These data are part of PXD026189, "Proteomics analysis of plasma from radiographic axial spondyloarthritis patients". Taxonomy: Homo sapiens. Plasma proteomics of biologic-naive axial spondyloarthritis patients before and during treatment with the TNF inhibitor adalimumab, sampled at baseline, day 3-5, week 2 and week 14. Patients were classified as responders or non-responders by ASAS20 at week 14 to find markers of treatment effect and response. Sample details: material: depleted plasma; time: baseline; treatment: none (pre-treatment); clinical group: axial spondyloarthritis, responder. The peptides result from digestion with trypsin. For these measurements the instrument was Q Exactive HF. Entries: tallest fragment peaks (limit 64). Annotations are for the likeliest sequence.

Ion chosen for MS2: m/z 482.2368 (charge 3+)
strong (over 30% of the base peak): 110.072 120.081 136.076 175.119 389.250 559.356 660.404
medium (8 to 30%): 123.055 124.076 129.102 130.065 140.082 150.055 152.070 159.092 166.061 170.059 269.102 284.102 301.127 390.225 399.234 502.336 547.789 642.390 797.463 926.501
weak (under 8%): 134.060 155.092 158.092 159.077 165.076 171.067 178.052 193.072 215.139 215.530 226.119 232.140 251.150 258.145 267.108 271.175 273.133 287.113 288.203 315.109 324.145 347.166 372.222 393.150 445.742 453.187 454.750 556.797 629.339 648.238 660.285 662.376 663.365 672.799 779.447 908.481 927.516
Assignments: 110.072 immonium H | 136.076 immonium Y | 158.092 y1-NH3 | 159.077 int(TG) | 159.092 immonium W | 175.119 y1 | 215.139 int(LT) | 267.108 int(EH) | 271.175 y2-NH3 | 273.133 a2 | 288.203 y2 | 301.127 b2 | 372.222 y3-NH3 | 389.250 y3 | 390.225 y7-H2O²⁺ | 393.150 b5²⁺ | 399.234 y7²⁺ | 454.750 y8-H2O²⁺ | 502.336 y4 | 559.356 y5 | 642.390 y6-H2O | 648.238 b4 | 660.404 y6 | 779.447 y7-H2O | 797.463 y7 | 908.481 y8-H2O | 926.501 y8
Sequence: YHW[Dioxidation]EHTGLTLR
Confidence: 90%
Theoretical neutral mass: 1443.6895 Da | Error: -0.7 ppm | Bond coverage: 9 of 10 | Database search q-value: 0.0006 | Protein's organism: Homo sapiens | Observed mass: 1443.689 Da | Residues whose order the peaks leave open: Y1-H2